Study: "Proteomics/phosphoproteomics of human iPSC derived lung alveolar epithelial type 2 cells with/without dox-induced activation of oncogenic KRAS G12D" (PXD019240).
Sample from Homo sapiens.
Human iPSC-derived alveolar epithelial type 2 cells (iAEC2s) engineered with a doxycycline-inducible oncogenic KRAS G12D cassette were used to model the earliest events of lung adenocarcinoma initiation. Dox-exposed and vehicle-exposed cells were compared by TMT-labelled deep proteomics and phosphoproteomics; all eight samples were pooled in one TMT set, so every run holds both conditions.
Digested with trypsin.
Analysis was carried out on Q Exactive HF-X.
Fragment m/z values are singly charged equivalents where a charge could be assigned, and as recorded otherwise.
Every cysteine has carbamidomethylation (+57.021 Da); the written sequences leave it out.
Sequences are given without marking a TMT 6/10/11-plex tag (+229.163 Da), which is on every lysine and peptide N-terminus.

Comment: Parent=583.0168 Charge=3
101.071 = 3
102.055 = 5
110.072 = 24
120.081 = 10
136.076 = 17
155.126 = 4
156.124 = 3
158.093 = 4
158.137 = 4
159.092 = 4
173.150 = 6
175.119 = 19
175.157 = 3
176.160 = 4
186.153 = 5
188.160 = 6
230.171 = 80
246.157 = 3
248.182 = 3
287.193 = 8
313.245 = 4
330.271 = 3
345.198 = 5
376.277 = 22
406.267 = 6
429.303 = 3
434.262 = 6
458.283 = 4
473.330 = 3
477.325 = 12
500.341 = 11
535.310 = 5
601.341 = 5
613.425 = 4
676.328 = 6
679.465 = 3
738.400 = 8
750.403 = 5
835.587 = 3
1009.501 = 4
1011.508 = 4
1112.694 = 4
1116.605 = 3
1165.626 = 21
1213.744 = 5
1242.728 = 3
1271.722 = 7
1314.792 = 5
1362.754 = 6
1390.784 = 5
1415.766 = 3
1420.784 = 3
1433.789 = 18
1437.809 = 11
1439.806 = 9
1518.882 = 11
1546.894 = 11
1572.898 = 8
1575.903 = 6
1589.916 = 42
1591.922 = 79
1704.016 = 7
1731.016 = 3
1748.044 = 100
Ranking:
  GFTTNYKTK [90%]
Modified residues: only the fixed ones
Calculated monoisotopic mass: 1746.0285 Da
Precursor error: +0.1 ppm
Explained intensity: 24%
From protein: Mitochondrial tRNA methylthiotransferase CDK5RAP1 (CDK5RAP1, Q96SZ6)
Position in protein: 340-348
Taxon: Homo sapiens
Ion assignments: y1 376.277, y2 477.325, b1 287.193, b2 434.262, b3 535.310, b5 750.403, a2 406.267, imm. F 120.081, imm. Y 136.076, intact tag 230.171